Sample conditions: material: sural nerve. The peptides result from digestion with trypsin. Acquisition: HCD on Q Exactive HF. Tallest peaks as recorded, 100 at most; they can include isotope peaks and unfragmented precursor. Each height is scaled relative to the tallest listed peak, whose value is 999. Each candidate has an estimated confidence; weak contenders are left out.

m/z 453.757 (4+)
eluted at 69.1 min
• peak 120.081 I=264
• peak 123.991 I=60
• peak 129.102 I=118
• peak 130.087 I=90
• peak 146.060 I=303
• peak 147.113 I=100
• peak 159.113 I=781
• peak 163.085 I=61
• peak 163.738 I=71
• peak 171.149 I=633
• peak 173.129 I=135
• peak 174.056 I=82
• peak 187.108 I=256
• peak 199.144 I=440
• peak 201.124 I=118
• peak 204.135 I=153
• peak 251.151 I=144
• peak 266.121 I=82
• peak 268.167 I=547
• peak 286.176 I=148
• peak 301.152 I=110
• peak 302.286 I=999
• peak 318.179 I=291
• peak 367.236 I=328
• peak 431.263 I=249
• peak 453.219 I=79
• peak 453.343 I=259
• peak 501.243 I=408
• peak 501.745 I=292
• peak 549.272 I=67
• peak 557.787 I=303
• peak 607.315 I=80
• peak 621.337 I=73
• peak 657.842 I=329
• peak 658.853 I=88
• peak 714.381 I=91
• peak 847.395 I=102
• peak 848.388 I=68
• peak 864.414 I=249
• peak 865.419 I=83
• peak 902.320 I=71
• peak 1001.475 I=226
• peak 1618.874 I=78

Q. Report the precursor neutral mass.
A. (m/z − 1.00728) × 4 = 1810.999 Da.

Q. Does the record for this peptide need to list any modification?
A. Yes, this peptide carries oxidation to kynurenine on W12.

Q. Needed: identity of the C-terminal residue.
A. K, lysine.

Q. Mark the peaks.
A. 129.10 [y1-H2O], 130.09 [y1-NH3], 147.11 [y1], 171.15 [a2], 173.13 [int(TV-CO)], 187.11 [y2-NH3], 199.14 [b2], 201.12 [int(TV)], 204.14 [y2], 251.15 [int(LH)], 268.17 [b3-H2O], 286.18 [b3], 301.15 [y3-NH3], 318.18 [y3], 367.24 [b4-H2O], 431.26 [y4], 501.24 [y8²⁺], 501.75 [y8²⁺ 13C], 549.27 [y9-NH3²⁺], 557.79 [y9²⁺], 607.32 [y10²⁺], 621.34 [y5], 657.84 [y11²⁺], 714.38 [y12²⁺], 847.40 [y7-NH3], 864.41 [y7], 865.42 [y7 13C], 1001.48 [y8]

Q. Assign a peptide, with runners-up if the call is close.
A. VVSVLTVLHQDW[Trp->Kynurenin]LNGK
Chance of being right: 0.90

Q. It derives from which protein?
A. Immunoglobulin gamma-1 heavy chain (P0DOX5), residues 304 to 319; it is shared, with other genes numbering 3.

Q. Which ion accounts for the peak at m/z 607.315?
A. The peak at m/z 607.315 is assigned to y10²⁺, which represents the last 10 residues (VLHQDWLNGK), charge 2+.

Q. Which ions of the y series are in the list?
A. y1, y2, y3, y4, y5, y7, y8, y9, y10, y11 and y12.

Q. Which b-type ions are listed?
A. b2 and b3.